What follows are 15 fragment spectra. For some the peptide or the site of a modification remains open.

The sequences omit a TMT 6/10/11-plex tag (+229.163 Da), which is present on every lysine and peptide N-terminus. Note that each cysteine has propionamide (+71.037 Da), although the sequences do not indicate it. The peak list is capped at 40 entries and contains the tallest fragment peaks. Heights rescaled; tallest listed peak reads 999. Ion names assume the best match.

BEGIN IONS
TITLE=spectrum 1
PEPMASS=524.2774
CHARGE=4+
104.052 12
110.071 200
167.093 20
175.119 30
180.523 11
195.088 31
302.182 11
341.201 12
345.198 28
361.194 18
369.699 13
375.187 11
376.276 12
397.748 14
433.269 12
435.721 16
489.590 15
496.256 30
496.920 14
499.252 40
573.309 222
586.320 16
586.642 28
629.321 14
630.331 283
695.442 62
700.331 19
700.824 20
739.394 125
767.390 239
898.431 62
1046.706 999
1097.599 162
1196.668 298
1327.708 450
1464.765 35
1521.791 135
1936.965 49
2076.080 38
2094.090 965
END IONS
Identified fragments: y1 = 175.119 | y3 = 695.442 | y6 = 1097.599 | y7 = 1196.668 | y8 = 1327.708 | y9 = 1464.765 | y10 = 1521.791 | b1 = 345.198 | b3 = 573.309 | b4 = 630.331 | b5 = 767.390 | b6 = 898.431 | b7++ = 499.252 | b10++ = 700.331 | a5 = 739.394 | precursor = 2094.090 | int GH-CO = 167.093 | int GH = 195.088 | imm M = 104.052 | imm H = 110.071
Possible identities:
  DIDGHMVCLDKYR - 0.99
Molecular formula: C85[13C]8H150N22[15N]2O26S2
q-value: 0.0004
Residues the ladder does not order: I2-D3, C8-D10, K11-Y12

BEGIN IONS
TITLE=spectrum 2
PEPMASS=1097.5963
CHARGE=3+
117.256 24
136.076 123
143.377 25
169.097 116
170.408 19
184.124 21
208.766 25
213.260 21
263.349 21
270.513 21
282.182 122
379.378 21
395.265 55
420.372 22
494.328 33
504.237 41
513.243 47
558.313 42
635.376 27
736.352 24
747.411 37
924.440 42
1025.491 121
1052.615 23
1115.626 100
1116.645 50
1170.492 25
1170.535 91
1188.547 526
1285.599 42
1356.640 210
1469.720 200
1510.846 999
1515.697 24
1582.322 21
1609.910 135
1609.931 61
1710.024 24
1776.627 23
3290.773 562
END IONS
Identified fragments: y7 = 1115.626 | y7++ = 558.313 | y11 = 1510.846 | y12 = 1609.910 | b5 = 924.440 | b6 = 1025.491 | b7 = 1188.547 | b8 = 1285.599 | b9 = 1356.640 | b10 = 1469.720 | y11-NH3++ = 747.411 | b7-H2O = 1170.535 | precursor = 3290.773 | int PA = 169.097 | int PAL = 282.182 | int PALL = 395.265 | imm Y = 136.076
Possible identities:
  YELCDTYPALLVVPANIPDEELKR - 0.90
Molecular formula: C144[13C]8H242N32[15N]2O44S
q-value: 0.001
Residues the ladder does not order: Y1-D5, L11-V12, P14-I17, P18-R24

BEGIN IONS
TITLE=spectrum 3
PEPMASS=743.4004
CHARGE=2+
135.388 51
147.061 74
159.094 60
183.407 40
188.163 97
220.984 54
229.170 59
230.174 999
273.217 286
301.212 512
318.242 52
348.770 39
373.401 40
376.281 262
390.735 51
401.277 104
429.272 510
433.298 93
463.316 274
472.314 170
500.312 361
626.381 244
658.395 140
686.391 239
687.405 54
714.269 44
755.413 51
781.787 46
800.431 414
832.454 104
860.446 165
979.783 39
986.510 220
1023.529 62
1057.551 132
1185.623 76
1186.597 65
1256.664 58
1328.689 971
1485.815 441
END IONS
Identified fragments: y1 = 376.281 | y2 = 463.316 | y3 = 626.381 | y4 = 800.431 | y5 = 986.510 | y6 = 1057.551 | b1 = 301.212 | b2 = 429.272 | b3 = 500.312 | b4 = 686.391 | b5 = 860.446 | a1 = 273.217 | a2 = 401.277 | a3 = 472.314 | a4 = 658.395 | precursor = 1485.815 | imm W = 159.094 | whole tag = 230.174
Possible identities:
  AQAWCYSK - 0.99
Molecular formula: C62[13C]8H106N14[15N]2O17S
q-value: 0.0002
Residues the ladder does not order: none

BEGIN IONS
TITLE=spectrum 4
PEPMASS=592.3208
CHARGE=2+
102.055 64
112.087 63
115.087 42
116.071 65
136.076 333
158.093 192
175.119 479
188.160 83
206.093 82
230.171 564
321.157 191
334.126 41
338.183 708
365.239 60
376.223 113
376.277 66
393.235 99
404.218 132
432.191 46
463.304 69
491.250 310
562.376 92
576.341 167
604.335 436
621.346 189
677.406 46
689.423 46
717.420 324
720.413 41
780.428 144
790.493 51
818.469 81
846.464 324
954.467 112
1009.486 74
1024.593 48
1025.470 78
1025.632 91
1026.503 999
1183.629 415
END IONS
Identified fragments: y1 = 175.119 | y2 = 338.183 | y6 = 780.428 | b1 = 404.218 | b2 = 491.250 | b3 = 604.335 | b4 = 717.420 | b5 = 846.464 | y1-NH3 = 158.093 | y2-NH3 = 321.157 | a1 = 376.223 | a3 = 576.341 | a4 = 689.423 | a5 = 818.469 | imm E = 102.055 | imm R-NH3 = 112.087 | imm Y = 136.076 | whole tag = 230.171
Possible identities:
  CSILEYR - 0.99
Molecular formula: C49[13C]4H87N12[15N]O15S
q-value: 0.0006
Residues the ladder does not order: none

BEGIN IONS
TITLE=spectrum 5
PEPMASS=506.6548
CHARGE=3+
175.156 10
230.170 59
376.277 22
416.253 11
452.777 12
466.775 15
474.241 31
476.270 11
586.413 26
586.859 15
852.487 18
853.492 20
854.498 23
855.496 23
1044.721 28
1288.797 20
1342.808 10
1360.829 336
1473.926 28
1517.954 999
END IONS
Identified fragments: y1 = 376.277 | y3 = 586.413 | y5 = 1044.721 | b2 = 474.241 | b3++ = 416.253 | b4++ = 466.775 | precursor = 1517.954 | whole tag = 230.170
Possible identities:
  EDKTPLK - 0.90
Molecular formula: C60[13C]12H123N12[15N]3O19
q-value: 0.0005
Residues the ladder does not order: E1-D2, P5-L6

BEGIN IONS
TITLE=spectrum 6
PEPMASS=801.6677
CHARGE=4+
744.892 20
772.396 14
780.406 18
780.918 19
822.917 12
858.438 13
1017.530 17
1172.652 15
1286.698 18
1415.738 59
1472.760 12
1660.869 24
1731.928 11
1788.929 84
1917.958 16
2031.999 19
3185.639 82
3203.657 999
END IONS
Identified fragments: y13++ = 744.892 | y14++ = 780.406 | y15 = 1660.869 | y16 = 1731.928 | y17 = 1788.929 | y18 = 1917.958 | y19 = 2031.999 | b9 = 1172.652 | b10 = 1286.698 | b11 = 1415.738 | b12 = 1472.760 | b13++ = 772.396 | b14++ = 822.917 | b15++ = 858.438 | precursor = 3203.657
Possible identities:
  RLSLESEGANEGATAAPELSALEEAFRR - 0.90
Molecular formula: C133[13C]4H224N39[15N]O48
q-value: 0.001
Residues the ladder does not order: R1-A9, A16-R28

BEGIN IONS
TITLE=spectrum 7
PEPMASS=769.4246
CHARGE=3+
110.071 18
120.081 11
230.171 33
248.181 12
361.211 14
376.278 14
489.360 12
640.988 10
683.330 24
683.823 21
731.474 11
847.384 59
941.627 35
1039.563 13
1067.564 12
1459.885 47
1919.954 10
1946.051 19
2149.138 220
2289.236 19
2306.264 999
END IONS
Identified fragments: y1 = 376.278 | y2 = 489.360 | y4 = 731.474 | y6 = 941.627 | y10 = 1459.885 | y14 = 1946.051 | b1 = 361.211 | b5 = 847.384 | b9++ = 683.330 | precursor = 2306.264 | imm F = 120.081 | whole tag = 230.171
Possible identities:
  MNQEDFQSRPILELK - 0.90
Molecular formula: C96[13C]8H170N24[15N]2O30S
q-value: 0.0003
Residues the ladder does not order: N2-D5, F6-R9, P10-I11, L12-E13

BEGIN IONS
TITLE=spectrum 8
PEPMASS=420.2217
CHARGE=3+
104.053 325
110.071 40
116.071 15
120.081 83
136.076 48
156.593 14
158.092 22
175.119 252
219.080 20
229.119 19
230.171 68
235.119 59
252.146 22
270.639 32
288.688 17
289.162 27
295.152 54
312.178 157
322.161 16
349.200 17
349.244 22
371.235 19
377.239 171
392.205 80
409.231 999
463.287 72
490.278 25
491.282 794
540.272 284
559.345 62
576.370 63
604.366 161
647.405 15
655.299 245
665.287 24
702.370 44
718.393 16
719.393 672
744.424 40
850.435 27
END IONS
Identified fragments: y1 = 175.119 | y2 = 312.178 | y2++ = 156.593 | y3 = 409.231 | y4 = 540.272 | y4++ = 270.639 | y5 = 655.299 | b1 = 377.239 | b2 = 491.282 | b3 = 604.366 | b4 = 719.393 | b5 = 850.435 | y1-NH3 = 158.092 | y2-NH3 = 295.152 | y3-NH3 = 392.205 | b4-NH3 = 702.370 | a1 = 349.244 | a2 = 463.287 | a3 = 576.370 | int ID = 229.119 | int PH = 235.119 | imm M = 104.053 | imm H = 110.071 | imm F = 120.081 | whole tag = 230.171
Possible identities:
  FNIDMPHR - 0.99
Molecular formula: C53[13C]4H88N15[15N]O14S
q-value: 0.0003
Residues the ladder does not order: none

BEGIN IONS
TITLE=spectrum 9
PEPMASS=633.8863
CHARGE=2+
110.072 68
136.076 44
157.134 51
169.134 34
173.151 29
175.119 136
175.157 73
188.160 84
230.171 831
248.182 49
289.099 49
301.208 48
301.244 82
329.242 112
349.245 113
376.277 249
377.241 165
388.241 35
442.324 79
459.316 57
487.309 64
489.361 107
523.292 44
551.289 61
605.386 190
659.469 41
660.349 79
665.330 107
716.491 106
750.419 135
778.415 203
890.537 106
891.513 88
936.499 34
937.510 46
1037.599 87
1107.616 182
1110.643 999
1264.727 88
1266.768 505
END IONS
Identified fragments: y1 = 376.277 | y2 = 489.361 | y4 = 659.469 | y5 = 716.491 | y6 = 890.537 | b1 = 377.241 | b2 = 551.289 | b4 = 665.330 | b5 = 778.415 | a1 = 349.245 | a2 = 523.292 | a5 = 750.419 | precursor = 1266.768 | int CGG = 289.099 | whole tag = 230.171
Possible identities:
  FCGGLIK - 0.99
Molecular formula: C53[13C]8H101N11[15N]2O13S
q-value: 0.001
Residues the ladder does not order: none

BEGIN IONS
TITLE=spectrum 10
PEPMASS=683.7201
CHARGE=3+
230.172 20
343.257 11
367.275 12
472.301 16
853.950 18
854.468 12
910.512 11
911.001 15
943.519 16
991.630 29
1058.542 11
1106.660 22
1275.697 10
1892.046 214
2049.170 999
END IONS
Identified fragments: y2++ = 367.275 | y4 = 991.630 | y5 = 1106.660 | y10++ = 853.950 | b1 = 343.257 | b2 = 472.301 | b6 = 943.519 | b7 = 1058.542 | precursor = 2049.170 | whole tag = 230.172
Possible identities:
  LEWAVDDEEKK - 0.90
Molecular formula: C84[13C]12H152N17[15N]3O28
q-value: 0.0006
Residues the ladder does not order: W3-D6

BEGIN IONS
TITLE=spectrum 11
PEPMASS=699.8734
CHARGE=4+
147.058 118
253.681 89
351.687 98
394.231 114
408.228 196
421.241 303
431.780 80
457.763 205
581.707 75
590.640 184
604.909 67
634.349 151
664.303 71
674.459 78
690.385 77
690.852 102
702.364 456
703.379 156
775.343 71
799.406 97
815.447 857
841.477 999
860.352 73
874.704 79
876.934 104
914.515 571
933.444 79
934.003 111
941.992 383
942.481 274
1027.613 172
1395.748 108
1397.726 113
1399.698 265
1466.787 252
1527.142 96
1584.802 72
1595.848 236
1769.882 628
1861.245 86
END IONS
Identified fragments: y13 = 1769.882 | y14++ = 941.992 | b6 = 914.515 | b7 = 1027.613 | y13-NH3++ = 876.934 | b12-H2O = 1584.802
Possible identities:
  NLAVLCLGCCGLQNRDFASK - 0.60
  something else - 0.40

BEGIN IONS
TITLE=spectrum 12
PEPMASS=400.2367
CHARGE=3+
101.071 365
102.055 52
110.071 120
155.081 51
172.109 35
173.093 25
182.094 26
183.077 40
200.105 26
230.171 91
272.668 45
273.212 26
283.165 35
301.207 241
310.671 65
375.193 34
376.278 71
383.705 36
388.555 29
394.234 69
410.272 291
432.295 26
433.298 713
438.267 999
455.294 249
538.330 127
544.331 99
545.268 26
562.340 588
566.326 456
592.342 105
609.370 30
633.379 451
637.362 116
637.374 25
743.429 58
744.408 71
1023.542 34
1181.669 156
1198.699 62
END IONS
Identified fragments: y1 = 376.278 | y2 = 433.298 | y3 = 562.340 | y4 = 633.379 | b1 = 301.207 | b2 = 438.267 | b3 = 566.326 | b4 = 637.362 | b5++ = 383.705 | y3-H2O = 544.331 | y3-H2O++ = 272.668 | y5-H2O = 743.429 | y5-NH3 = 744.408 | b4-NH3++ = 310.671 | b5-NH3++ = 375.193 | a1 = 273.212 | a2 = 410.272 | a3 = 538.330 | a4 = 609.370 | precursor-H2O+++ = 394.234 | precursor = 1198.699 | int QA-CO = 172.109 | int QA = 200.105 | imm Q = 101.071 | imm E = 102.055 | imm H = 110.071 | whole tag = 230.171
Possible identities:
  AHQAEGK - 0.99
Molecular formula: C46[13C]8H89N13[15N]2O15
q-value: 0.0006
Residues the ladder does not order: none

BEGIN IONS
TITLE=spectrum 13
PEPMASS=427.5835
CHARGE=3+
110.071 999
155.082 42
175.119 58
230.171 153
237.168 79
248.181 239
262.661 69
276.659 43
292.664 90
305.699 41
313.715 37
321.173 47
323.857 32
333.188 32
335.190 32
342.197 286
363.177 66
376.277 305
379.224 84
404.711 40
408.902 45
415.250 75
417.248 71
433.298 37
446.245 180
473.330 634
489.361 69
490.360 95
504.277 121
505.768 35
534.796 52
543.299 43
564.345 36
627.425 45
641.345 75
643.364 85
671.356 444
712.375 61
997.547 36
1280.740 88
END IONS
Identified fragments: y1 = 376.277 | y2 = 473.330 | y2++ = 237.168 | y3++ = 305.699 | b2 = 446.245 | b3 = 543.299 | b4 = 671.356 | b5++ = 404.711 | a4 = 643.364 | precursor = 1280.740 | int PQH = 363.177 | imm H = 110.071 | whole tag = 230.171
Possible identities:
  SEPQHPK - 0.98
Molecular formula: C51[13C]8H95N13[15N]2O16
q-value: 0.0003
Residues the ladder does not order: S1-E2

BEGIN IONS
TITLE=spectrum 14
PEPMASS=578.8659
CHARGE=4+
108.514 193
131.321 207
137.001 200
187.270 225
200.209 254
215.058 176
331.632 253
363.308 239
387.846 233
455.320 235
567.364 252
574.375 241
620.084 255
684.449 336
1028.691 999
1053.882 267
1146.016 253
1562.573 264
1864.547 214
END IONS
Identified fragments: y3 = 574.375 | y5 = 1028.691 | b4 = 684.449 | b3-H2O = 567.364
Possible identities:
  LLEVLSGETLPKPTK - 0.60
  something else - 0.40

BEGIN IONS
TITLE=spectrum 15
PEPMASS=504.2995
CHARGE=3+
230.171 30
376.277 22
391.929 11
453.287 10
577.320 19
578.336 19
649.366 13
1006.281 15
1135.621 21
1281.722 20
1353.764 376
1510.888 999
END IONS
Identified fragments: y1 = 376.277 | y3 = 578.336 | y4 = 649.366 | b6 = 1135.621 | precursor = 1510.888 | whole tag = 230.171
Possible identities:
  KTCASDK - 0.90
Molecular formula: C56[13C]12H118N13[15N]3O19S
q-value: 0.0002
Residues the ladder does not order: K1-C3, S5-D6

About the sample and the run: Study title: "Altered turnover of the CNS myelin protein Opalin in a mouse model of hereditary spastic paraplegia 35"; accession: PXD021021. The biological material was derived from Mus musculus. The study asks how loss of fatty acid 2-hydroxylase (FA2H), the cause of spastic paraplegia 35, changes the protein make-up of central nervous system myelin. Brain myelin from wild-type and FA2H knockout mice aged 6, 13 and 17 months was compared by TMT-labelled quantitative proteomics. Protease: trypsin. Measured on LTQ Orbitrap Velos. These are deconvoluted peaks, so an ion of higher charge, the precursor included, can appear at its 1+ m/z.